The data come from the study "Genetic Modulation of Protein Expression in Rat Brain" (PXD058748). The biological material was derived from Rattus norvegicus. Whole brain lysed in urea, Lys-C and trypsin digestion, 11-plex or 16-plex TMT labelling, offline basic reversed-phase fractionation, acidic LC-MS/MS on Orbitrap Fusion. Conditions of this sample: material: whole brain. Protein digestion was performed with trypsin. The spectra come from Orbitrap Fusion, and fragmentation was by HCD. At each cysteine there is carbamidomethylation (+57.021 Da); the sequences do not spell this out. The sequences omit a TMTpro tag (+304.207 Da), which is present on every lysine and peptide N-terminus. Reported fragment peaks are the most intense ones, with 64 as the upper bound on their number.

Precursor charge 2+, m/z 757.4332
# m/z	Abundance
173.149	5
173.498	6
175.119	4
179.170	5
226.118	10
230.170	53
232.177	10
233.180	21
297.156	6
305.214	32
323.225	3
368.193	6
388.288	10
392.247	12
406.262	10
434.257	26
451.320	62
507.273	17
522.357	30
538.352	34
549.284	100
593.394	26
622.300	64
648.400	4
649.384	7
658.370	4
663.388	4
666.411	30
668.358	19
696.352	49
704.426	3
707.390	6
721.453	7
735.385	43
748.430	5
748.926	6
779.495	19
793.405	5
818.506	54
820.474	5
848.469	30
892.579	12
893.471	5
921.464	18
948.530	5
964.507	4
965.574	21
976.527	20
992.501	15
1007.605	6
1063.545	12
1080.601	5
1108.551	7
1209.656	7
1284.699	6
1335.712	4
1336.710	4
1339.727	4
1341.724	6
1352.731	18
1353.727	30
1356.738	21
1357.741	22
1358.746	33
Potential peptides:
- EDFPQAAK (0.90)
Chemical formula: C56[13C]14H110N12[15N]4O20
Calculated mass: 1512.8433 Da
Matched intensity: 47%
Backbone bonds with an ion: 7 of 7
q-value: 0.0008
Source protein: Fibronectin type III and SPRY domain-containing protein 1 (Fsd1, A0A9K3Y875)
Position in protein: 111-118
Assigned peaks:
226.118  int. PQ
297.156  int. PQA
305.214  tag ion
368.193  int. PQAA
406.262  a1
434.257  b1
451.320  y1
522.357  y2
549.284  b2
593.394  y3
668.358  a3
696.352  b3
704.426  y4-NH3
721.453  y4
748.430  p-H2O++
748.926  p-H2O++ iso1
793.405  b4
818.506  y5
893.471  a5
921.464  b5
964.507  a6
965.574  y6
992.501  b6
1063.545  b7
1080.601  y7